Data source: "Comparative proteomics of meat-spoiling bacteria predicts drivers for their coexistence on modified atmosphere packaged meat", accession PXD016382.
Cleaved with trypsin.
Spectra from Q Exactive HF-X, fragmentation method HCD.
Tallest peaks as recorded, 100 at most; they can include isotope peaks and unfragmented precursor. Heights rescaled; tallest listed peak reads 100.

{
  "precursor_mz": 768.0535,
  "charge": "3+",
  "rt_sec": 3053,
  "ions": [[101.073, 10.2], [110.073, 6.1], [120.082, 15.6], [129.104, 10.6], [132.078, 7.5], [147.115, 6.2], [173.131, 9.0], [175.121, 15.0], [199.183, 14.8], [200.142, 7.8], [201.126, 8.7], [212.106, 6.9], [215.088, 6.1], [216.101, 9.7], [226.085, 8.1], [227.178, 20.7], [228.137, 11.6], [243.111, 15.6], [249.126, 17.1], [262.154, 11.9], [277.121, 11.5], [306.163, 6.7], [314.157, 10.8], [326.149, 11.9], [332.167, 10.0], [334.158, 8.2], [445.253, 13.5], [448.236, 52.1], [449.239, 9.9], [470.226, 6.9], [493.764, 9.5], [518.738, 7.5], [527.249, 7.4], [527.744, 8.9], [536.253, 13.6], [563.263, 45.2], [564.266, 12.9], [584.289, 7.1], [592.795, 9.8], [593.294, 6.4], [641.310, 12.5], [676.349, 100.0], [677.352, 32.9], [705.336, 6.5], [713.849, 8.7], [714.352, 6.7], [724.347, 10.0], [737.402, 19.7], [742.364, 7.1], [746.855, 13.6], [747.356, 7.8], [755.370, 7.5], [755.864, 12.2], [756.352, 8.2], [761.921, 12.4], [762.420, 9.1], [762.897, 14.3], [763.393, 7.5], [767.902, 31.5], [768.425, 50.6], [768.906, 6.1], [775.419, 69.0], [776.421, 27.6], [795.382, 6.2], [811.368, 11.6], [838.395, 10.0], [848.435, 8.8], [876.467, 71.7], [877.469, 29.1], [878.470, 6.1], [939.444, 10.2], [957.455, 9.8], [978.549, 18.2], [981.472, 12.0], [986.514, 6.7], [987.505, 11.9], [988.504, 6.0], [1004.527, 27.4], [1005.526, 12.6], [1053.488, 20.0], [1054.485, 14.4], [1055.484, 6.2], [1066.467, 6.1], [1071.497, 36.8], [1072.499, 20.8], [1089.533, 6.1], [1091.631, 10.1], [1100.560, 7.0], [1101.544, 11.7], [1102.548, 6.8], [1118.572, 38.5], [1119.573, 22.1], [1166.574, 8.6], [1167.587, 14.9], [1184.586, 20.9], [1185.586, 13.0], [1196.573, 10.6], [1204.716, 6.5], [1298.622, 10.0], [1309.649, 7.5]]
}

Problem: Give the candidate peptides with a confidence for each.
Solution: EFLNHTNTNINQTVIDWSR, almost certain

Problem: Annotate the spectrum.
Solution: y5 (676.35), y7 (876.47), y6 (775.42), y3 (448.24), y4 (563.26), y9 (1118.57), b9 (1071.50), y5 isotope (677.35), y7 isotope (877.47), y6 isotope (776.42), y8 (1004.53), y9 isotope (1119.57), b10 (1184.59), b9 isotope (1072.50), b9-H2O (1053.49), a2 (249.13), imm F (120.08), internal-NQ (243.11), y1 (175.12), b9-H2O isotope (1054.49), b9^2 (536.25), b10 isotope (1185.59), y4 isotope (564.27), y8 isotope (1005.53), b5 (641.31), b13-NH3^2 (755.86), y2 (262.15), y8-NH3 (987.51), y9-NH3 (1101.54), internal-LN (228.14), b2 (277.12), imm Q (101.07), b8-H2O (939.44), b6-H2O (724.35), b7-H2O (838.40), b11 (1298.62), y3 isotope (449.24), b10^2 (592.80), b8 (957.46), internal-TN (216.10), y8-H2O^2 (493.76), internal-TV-CO (173.13), b9-NH3^2 (527.74), internal-TV (201.13), b12^2 (713.85), b10-H2O (1166.57), internal-LN-CO (200.14), b13-H2O^2 (755.37), b9-H2O^2 (527.25), b6 (742.36), y9-H2O (1100.56), b8-H2O^2 (470.23), y9-NH3 isotope (1102.55), y8-H2O (986.51), b12^2 isotope (714.35), b12-NH3^2 (705.34), b10^2 isotope (593.29), b9-H2O 2nd isotope (1055.48), y7 2nd isotope (878.47), imm H (110.07), y8-NH3 isotope (988.50)

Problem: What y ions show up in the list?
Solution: y1, y2, y3, y4, y5, y6, y7, y8 and y9.

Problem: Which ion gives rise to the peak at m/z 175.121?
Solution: The peak at m/z 175.121 is y1: the last residue (R), charge 1+.

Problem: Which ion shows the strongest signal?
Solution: m/z 676.349 represents y5, namely the last 5 residues (IDWSR), charge 1+.

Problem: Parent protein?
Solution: AI-2E family transporter (KII88_04315, A0AB35FZD0, Leuconostoc gelidum), residues 145 to 163; the same sequence is also encoded elsewhere (other genes: 1).